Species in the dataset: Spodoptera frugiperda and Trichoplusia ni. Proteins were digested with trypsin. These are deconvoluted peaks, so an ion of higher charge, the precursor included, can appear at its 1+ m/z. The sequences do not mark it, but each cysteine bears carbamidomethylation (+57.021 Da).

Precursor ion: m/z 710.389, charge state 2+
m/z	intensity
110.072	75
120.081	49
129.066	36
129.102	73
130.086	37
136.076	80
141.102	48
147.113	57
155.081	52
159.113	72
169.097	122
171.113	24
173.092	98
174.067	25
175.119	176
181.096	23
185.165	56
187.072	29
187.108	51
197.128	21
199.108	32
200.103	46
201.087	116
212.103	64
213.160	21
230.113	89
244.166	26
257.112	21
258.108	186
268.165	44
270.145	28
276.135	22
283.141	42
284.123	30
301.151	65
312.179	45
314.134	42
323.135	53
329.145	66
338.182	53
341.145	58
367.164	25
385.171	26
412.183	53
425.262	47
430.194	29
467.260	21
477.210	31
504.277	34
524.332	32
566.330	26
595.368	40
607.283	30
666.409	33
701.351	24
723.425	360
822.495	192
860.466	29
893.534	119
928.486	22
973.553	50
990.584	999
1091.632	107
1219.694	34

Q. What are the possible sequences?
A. AEGATPAVGAAVLHR, confident, 99%

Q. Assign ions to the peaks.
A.
y1 175.119
y2 312.179
y3 425.262
y4 524.332
y5 595.368
y6 666.409
y7 723.425
y8 822.495
y9 893.534
y10 990.584
y11 1091.632
y13 1219.694
b2 201.087
b3 258.108
b4 329.145
b5 430.194
y10-NH3 973.553
b5-H2O 412.183
a2 173.092
a3 230.113
a4 301.151
int GA 129.066
int PA-CO 141.102
int PA 169.097
int AV 171.113
int TP-H2O 181.096
int VL-CO 185.165
int EG 187.072
int TP 199.108
int GAA 200.103
int VL 213.160
int PAV 268.165
int ATP 270.145
int PAVGAA 467.260
imm H 110.072

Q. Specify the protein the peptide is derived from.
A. Probable 2-oxoglutarate dehydrogenase E1 component DHKTD1 homolog, mitochondrial (LOC118269921, A0A9R0F6R4, Spodoptera frugiperda), residues 890 to 904; number of other genes with the same peptide: 1.